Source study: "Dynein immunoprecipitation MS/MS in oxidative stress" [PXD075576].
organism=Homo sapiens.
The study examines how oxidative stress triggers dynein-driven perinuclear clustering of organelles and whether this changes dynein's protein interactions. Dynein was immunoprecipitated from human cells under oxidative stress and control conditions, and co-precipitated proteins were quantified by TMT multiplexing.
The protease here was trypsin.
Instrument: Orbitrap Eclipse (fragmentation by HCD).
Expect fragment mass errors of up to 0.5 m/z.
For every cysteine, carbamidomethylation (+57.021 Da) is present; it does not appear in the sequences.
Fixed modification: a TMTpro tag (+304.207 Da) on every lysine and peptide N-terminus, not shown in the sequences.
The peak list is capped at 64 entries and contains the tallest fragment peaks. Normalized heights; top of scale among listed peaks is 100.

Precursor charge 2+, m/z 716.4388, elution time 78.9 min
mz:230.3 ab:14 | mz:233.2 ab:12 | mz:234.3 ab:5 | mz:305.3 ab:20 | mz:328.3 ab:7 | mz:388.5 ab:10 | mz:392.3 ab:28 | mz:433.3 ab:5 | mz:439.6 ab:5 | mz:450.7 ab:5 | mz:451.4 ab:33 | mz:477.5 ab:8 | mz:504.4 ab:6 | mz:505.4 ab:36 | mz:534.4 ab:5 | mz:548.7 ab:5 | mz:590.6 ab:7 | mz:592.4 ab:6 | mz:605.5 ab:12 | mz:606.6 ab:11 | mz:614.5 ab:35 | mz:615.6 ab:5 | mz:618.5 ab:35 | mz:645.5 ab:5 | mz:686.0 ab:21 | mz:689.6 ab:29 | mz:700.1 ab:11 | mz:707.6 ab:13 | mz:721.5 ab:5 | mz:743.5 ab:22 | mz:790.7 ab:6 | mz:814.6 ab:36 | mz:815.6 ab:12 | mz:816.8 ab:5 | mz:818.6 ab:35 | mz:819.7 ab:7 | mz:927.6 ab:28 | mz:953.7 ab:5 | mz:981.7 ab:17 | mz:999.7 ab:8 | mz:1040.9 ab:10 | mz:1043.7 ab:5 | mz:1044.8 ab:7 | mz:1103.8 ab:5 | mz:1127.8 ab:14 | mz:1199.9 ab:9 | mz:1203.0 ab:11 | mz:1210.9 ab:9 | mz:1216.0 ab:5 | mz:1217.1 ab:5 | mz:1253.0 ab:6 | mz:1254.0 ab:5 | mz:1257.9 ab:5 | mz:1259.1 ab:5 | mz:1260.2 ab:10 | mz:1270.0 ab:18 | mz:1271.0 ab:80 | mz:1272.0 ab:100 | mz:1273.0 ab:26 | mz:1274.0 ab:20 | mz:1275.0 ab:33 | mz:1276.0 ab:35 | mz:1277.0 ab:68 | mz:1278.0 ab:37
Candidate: SILAEYK (confidence 0.99)
PTMs: only the fixed ones; Chemical formula: C54[13C]14H112N10[15N]4O18; Precursor mass error: +0.0 ppm; Matched intensity: 37%; Observed mass: 1430.863 Da
Ions assigned: y4 = 814.6 | b2 = 505.4 | y2 = 614.5 | b5 = 818.6 | b3 = 618.5 | y1 = 451.4 | b4 = 689.6 | b1 = 392.3 | y5 = 927.6 | y3 = 743.5 | b6 = 981.7 | precursor-H2O^2+ = 707.6 | y4 iso1 = 815.6 | y6 = 1040.9 | a2 = 477.5 | b5 iso1 = 819.7 | a3 = 590.6 | a5 = 790.7 | y1-H2O = 433.3 | a6 = 953.7 | y2 iso1 = 615.6